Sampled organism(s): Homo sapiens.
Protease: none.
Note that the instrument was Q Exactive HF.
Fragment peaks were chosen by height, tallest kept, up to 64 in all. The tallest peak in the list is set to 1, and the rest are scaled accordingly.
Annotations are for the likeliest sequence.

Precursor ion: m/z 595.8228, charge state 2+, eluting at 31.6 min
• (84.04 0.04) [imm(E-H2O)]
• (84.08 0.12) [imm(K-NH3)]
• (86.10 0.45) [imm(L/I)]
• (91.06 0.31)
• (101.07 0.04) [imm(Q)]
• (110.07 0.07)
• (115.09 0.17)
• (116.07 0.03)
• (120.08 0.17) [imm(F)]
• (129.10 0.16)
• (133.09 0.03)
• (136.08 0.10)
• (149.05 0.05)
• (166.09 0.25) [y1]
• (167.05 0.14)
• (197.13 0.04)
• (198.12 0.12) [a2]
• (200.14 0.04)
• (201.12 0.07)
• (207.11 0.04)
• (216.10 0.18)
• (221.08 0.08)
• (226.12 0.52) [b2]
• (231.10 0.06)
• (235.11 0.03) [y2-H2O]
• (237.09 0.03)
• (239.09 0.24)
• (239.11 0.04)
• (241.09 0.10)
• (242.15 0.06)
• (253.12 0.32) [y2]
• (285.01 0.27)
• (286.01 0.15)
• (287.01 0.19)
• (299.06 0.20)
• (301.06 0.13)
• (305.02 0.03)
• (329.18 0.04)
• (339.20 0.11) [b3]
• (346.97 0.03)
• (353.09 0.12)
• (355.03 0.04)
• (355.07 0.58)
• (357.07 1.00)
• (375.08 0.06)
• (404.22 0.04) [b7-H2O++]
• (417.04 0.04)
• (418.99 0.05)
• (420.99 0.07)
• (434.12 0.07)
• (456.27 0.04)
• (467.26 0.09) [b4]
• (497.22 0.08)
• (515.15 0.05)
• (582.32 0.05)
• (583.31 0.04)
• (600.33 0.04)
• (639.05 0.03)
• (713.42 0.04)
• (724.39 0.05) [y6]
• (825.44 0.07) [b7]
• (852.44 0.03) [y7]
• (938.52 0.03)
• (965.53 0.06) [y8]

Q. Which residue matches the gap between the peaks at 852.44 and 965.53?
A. gap=113.09; residue=leucine or isoleucine (L/I); residue mass=113.08

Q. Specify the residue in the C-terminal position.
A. That is phenylalanine (F).

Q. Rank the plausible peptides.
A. PQIQKTEISF [firm, 99%]

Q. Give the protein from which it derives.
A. Sodium/potassium-transporting ATPase subunit beta-1 (ATP1B1, P05026), residues 81 to 90.